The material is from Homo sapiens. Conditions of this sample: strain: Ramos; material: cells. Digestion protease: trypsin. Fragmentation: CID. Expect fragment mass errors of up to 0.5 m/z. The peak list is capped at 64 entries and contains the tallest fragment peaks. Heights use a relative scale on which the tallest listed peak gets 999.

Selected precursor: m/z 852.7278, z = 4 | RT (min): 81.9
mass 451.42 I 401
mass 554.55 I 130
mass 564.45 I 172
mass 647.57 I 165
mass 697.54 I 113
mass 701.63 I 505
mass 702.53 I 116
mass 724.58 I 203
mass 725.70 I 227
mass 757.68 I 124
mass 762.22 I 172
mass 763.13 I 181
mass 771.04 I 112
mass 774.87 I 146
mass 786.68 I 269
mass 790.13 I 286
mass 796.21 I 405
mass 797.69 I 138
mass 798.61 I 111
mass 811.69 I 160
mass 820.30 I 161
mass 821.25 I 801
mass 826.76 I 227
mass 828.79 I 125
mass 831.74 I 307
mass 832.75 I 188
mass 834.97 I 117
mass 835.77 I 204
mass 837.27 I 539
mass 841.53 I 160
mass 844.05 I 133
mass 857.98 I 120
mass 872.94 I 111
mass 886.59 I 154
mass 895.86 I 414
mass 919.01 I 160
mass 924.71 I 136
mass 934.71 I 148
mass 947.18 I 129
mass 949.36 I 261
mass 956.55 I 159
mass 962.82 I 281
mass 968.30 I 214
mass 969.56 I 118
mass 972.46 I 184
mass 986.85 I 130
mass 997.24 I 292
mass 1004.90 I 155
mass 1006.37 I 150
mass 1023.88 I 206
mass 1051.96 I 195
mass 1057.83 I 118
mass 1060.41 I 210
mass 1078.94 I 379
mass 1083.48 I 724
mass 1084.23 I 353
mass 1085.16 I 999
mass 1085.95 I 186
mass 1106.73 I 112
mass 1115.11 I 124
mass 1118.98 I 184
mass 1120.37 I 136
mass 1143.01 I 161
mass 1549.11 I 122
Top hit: [+304.2071]-DK[+304.2071]AEEETEEK[+304.2071]PSVWLC[+57.0215]LK[+304.2071]
Probability: 0.99
PTMs: a TMTpro tag on the N-terminus, a TMTpro tag on K2, a TMTpro tag on K10, carbamidomethylation on C16 and a TMTpro tag on K18
Chemical formula: C127[13C]28H251N27[15N]8O46S
Calculated mass: 3406.8800 Da
Precursor error: +0.6 ppm
Explained intensity: 26%
Backbone bonds with an ion: 9 of 17
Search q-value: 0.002
Source protein: Ubiquitin carboxyl-terminal hydrolase 16 (USP16, Q9Y5T5)
Protein's organism: Homo sapiens
Identified fragments:
y(1)	451.42
y(2)	564.45
b(10) 3+	701.63
y(3)	724.58
b(12) 3+	763.13
b(8) 2+	771.04
b(13) 3+	796.21
b(9)-H2O 2+	826.76
b(9) 2+	835.77
b(15) 3+ or a(3)	895.86
y(10) 2+	934.71
b(17) 3+	986.85
y(17) 3+	997.24
y(5)	1023.88
b(10) 2+	1051.96